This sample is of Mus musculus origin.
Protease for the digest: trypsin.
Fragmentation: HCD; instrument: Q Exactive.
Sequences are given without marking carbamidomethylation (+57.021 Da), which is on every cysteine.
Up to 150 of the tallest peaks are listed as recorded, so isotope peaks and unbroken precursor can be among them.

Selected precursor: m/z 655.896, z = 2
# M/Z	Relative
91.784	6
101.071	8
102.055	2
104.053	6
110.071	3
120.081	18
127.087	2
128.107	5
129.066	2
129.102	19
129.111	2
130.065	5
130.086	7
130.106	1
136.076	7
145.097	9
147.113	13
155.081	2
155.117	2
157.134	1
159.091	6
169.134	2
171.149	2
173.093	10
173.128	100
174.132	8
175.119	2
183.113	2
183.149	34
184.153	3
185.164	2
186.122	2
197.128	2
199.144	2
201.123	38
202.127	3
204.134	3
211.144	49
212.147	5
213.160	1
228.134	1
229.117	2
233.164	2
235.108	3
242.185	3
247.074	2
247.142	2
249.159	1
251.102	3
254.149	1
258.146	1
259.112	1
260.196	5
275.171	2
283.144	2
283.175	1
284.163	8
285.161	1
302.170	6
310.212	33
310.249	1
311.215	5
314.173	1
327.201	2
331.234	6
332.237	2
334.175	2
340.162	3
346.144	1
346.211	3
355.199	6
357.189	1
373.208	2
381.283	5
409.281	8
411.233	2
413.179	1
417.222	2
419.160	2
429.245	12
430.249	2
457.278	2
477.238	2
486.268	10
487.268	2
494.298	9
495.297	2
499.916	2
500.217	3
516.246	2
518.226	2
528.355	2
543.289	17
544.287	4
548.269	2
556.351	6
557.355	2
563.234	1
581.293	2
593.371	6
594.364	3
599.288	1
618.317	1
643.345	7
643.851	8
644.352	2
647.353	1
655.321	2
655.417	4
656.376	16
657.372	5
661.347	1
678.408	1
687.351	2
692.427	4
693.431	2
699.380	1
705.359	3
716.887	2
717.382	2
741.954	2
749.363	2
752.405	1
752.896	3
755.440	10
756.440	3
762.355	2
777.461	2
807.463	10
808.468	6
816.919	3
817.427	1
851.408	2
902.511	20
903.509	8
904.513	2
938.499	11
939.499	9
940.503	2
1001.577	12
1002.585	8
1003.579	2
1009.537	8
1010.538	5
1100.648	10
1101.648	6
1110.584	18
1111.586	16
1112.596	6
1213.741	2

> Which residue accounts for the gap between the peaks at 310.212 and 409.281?
Gap: 99.069 | Match: valine (V) | Residue mass: 99.068

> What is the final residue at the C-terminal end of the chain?
The residue is lysine (K).

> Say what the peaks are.
y_1 at 147.113, y_2 at 204.134, y_3 at 275.171, y_5 at 429.245, y_6 at 486.268, y_7 at 543.289, y_9 at 755.440, y_10 at 902.511, y_11 at 1001.577, y_12 at 1100.648, b_2 at 211.144, b_3 at 310.212, b_4 at 409.281, b_5 at 556.351, y_1-H2O at 129.102, y_1-NH3 at 130.086, y_2-H2O at 186.122, y_3-NH3 at 258.146, a_2 at 183.149, a_4 at 381.283, a_5 at 528.355, LGG internal at 228.134, VLGG internal at 327.201, VVF internal at 346.211, F immonium at 120.081, a_2 isotope at 184.153, b_2 isotope at 212.147, b_3 isotope at 311.215, y_5 isotope at 430.249, y_6 isotope at 487.268, y_7 isotope at 544.287, b_5 isotope at 557.355, y_9 isotope at 756.440, y_10 isotope at 903.509, y_10 2nd isotope at 904.513, y_11 isotope at 1002.585, y_11 2nd isotope at 1003.579, y_12 isotope at 1101.648

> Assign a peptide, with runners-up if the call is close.
PLVVFVLGGPGAGK (firm)

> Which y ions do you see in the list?
y1, y2, y3, y5, y6, y7, y9, y10, y11 and y12.